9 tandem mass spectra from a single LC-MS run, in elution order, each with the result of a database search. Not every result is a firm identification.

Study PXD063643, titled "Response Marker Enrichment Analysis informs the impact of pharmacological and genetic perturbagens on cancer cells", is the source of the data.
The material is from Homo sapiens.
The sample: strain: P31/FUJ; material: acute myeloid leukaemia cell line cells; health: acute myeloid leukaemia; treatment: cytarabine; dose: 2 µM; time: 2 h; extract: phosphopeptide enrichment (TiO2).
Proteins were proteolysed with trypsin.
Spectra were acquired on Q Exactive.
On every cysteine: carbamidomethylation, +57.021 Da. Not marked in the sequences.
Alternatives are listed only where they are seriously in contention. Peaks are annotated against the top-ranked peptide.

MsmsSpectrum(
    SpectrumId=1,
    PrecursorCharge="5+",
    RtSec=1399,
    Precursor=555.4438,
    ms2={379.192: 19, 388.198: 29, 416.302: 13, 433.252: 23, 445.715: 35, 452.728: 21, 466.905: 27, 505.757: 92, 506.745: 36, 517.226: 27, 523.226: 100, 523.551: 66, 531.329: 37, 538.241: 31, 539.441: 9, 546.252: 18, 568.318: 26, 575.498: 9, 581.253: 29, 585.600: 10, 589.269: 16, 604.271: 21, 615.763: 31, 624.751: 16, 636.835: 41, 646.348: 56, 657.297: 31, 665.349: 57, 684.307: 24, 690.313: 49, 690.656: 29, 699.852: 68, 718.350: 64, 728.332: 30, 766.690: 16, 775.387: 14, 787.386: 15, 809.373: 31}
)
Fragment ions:
- y3, 416.30
- y4, 531.33
- y5, 646.35
- y6, 775.39
- y6^2+, 388.20
- y7^2+, 445.72
- y19^3+, 766.69
- b5, 589.27
- y6-H2O^2+, 379.19
- y9-NH3^2+, 538.24
- y10-H3PO4^2+, 581.25
Best match: NM[Oxidation]VDLVNTHHLHSS[Phospho]SDDEDDRLK (confidence 0.35) or NM[Oxidation]VDLVNTHHLHSSS[Phospho]DDEDDRLK (confidence 0.30) or NM[Oxidation]VDLVNTHHLHS[Phospho]SSDDEDDRLK (confidence 0.20) or NM[Oxidation]VDLVNT[Phospho]HHLHSSSDDEDDRLK (confidence 0.05)
The doubt is over which residue is modified.

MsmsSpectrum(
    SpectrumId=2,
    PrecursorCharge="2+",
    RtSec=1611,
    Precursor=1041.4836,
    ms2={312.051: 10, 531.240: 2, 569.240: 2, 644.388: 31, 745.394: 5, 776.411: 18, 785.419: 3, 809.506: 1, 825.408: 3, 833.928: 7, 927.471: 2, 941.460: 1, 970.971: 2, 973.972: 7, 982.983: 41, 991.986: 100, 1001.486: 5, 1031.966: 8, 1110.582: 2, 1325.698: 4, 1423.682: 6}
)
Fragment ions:
- y5, 644.39
- y6, 825.41
- y13, 1423.68
- y13-H3PO4, 1325.70
Best match: ASIANSDGPTAGSQT[Phospho]PPFKR (confidence 0.55) or another sequence or form (confidence 0.45)

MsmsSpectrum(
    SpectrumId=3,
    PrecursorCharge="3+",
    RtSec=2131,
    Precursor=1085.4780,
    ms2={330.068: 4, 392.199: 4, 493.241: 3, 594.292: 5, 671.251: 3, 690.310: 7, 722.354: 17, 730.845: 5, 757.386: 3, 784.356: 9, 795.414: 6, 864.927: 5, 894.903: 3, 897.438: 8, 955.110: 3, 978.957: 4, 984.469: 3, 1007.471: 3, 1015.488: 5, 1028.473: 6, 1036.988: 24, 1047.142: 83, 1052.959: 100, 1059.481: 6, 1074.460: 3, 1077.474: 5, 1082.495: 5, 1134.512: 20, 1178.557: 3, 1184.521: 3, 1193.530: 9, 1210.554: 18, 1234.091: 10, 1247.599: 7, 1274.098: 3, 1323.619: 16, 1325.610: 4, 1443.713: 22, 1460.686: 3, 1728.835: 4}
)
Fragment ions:
- y3, 392.20
- y4, 493.24
- y5, 594.29
- y6, 722.35
- y9, 1082.50
- y10, 1210.55
- y11, 1323.62
- y12, 1460.69
- y12^2+, 730.85
- b7, 784.36
- b8, 897.44
- b9, 984.47
- y10-NH3, 1193.53
Best match: YISGPHELSTS[Phospho]QNDNAHLQCSLQTTMNK (confidence 0.50) or YISGPHELST[Phospho]SQNDNAHLQCSLQTTMNK (confidence 0.30) or another sequence or form (confidence 0.20)
The doubt is over which residue is modified.

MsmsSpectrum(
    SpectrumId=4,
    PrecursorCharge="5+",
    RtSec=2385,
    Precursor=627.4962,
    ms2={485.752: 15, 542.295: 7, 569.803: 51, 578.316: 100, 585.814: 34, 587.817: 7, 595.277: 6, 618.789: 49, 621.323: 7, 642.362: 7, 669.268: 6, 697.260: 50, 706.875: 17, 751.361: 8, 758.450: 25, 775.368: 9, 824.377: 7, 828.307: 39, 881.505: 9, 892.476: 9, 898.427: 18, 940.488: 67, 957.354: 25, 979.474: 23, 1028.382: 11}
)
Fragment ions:
- y10^2+, 485.75
- y11^2+, 542.30
- y12^2+, 585.81
- y13^2+, 642.36
- y14^2+, 706.88
- y19^2+, 940.49
- b7, 697.26
- b8, 828.31
- b9, 957.35
- b10, 1028.38
- a7, 669.27
Best match: RGSTS[Phospho]GAMEAPEPGEALELSLAGAHGHGVHK (confidence 0.35) or RGS[Phospho]TSGAMEAPEPGEALELSLAGAHGHGVHK (confidence 0.35) or RGST[Phospho]SGAMEAPEPGEALELSLAGAHGHGVHK (confidence 0.20)
The doubt is over which residue is modified.

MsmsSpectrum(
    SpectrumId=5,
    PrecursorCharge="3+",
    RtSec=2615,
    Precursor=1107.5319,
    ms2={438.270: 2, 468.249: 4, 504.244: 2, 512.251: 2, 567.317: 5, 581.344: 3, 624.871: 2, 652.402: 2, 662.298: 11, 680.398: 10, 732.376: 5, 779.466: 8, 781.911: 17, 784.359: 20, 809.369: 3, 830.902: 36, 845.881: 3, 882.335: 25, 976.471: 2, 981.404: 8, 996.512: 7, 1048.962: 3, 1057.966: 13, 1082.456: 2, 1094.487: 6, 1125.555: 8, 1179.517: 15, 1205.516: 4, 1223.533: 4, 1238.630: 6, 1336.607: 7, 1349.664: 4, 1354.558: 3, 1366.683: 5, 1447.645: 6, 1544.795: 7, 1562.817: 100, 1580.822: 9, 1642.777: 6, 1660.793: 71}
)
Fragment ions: -
Best match: unassigned

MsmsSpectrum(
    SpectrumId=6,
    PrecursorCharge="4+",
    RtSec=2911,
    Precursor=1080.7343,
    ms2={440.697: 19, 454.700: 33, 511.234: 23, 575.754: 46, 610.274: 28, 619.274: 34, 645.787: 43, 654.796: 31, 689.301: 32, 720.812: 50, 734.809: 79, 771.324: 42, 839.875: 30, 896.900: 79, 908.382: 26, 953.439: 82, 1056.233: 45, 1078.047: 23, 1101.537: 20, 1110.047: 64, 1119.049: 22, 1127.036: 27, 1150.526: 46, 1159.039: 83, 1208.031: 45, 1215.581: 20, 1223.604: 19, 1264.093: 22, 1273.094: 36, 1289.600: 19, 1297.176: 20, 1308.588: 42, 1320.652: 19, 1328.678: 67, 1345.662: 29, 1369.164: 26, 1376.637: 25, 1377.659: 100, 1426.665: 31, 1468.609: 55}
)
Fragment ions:
- y20^2+, 1208.03
- y24^2+, 1426.67
- b7, 771.32
- b8, 908.38
- b8^2+, 454.70
- b9^2+, 511.23
- b10, 1150.53
- b10^2+, 575.75
- b11^2+, 619.27
- b12, 1308.59
- b12^2+, 654.80
- b13, 1468.61
- b13^2+, 734.81
- b15^2+, 839.88
- b16^2+, 896.90
- b17^2+, 953.44
- y20-H3PO4^2+, 1159.04
- y21-H3PO4^2+, 1215.58
- y24-H3PO4^2+, 1377.66
- b11-H2O^2+, 610.27
- b12-H2O^2+, 645.79
- prec-H3PO4^4+, 1056.23
Best match: DREGPTDHLESACPLNLPLQNNHT[Phospho]AADM[Oxidation]YLS[Phospho]PVRSPK (confidence 0.40) or DREGPTDHLESACPLNLPLQNNHT[Phospho]AADM[Oxidation]YLSPVRS[Phospho]PK (confidence 0.30) or DREGPTDHLESACPLNLPLQNNHTAADM[Oxidation]YLS[Phospho]PVRS[Phospho]PK (confidence 0.10) or DREGPTDHLESACPLNLPLQNNHT[Phospho]AADM[Oxidation]Y[Phospho]LSPVRSPK (confidence 0.05) or another sequence or form (confidence 0.15)
The doubt is over which residue is modified.

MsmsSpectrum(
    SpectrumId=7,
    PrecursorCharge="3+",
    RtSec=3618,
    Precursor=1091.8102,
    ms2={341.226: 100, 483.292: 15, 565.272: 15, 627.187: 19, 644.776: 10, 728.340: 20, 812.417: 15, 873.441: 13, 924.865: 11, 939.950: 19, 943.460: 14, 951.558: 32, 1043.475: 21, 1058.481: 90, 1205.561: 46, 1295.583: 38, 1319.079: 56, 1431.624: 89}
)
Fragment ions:
- y7, 812.42
- y8, 943.46
- y9, 1058.48
- y10, 1205.56
- b5, 483.29
- b9, 951.56
- y12-H2O, 1431.62
Best match: KSAPVLNQIFEEGES[Phospho]DDEFDMDENLPPK (confidence 0.60) or another sequence or form (confidence 0.40)

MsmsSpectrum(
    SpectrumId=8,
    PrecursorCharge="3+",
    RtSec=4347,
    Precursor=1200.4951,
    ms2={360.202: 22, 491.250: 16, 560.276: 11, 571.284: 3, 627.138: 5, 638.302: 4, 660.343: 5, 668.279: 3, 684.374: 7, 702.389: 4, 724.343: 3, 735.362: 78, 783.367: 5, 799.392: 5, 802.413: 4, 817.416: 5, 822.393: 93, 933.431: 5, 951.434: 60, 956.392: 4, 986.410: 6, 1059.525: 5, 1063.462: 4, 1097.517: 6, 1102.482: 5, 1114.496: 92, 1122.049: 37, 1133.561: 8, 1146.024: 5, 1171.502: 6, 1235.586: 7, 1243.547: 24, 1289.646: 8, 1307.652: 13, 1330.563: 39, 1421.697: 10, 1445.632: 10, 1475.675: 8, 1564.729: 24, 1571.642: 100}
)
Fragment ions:
- y4, 360.20
- y6, 638.30
- y7, 735.36
- y8, 822.39
- y9, 951.43
- y10, 1114.50
- y11, 1243.55
- y12, 1330.56
- b6, 702.39
- b7, 817.42
- b9, 1059.53
- b11, 1307.65
- b12, 1421.70
- y9-H2O, 933.43
- y15-H3PO4, 1571.64
- b5-H2O, 571.28
- b6-H2O, 684.37
- b7-H2O, 799.39
- b11-H2O, 1289.65
- LETF internal, 491.25
- PSFID internal, 560.28
Best match: EKPSFIDLETFNAGS[Phospho]DVGS[Phospho]DSEYESPFMGGAR (confidence 0.85) or EKPSFIDLETFNAGS[Phospho]DVGSDS[Phospho]EYESPFMGGAR (confidence 0.05)
The doubt is over which residue is modified.
Calculated monoisotopic mass: 3598.4525 Da

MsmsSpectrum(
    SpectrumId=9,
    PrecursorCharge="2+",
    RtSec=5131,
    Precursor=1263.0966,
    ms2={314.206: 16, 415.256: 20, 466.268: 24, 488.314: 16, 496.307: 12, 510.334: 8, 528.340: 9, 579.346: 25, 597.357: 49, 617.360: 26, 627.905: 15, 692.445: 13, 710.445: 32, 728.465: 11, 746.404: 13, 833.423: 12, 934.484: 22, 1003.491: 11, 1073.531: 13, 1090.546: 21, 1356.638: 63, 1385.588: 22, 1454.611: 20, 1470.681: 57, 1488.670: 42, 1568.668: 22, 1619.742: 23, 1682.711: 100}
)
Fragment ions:
- y4, 488.31
- y5, 617.36
- y6, 746.40
- y7, 833.42
- y8, 934.48
- b3, 314.21
- b4, 415.26
- b7, 728.47
- y9-H3PO4, 1003.49
- y10-H3PO4, 1090.55
- y12-H3PO4, 1385.59
- b6-H2O, 597.36
- b7-H2O, 710.45
Best match: SILTSLLLNSS[Phospho]QSS[Phospho]TSEETVLR (confidence 0.45) or SILTSLLLNSS[Phospho]QS[Phospho]STSEETVLR (confidence 0.15) or SILTSLLLNS[Phospho]SQSS[Phospho]TSEETVLR (confidence 0.15) or SILTSLLLNSSQS[Phospho]S[Phospho]TSEETVLR (confidence 0.10) or another sequence or form (confidence 0.15)
The doubt is over which residue is modified.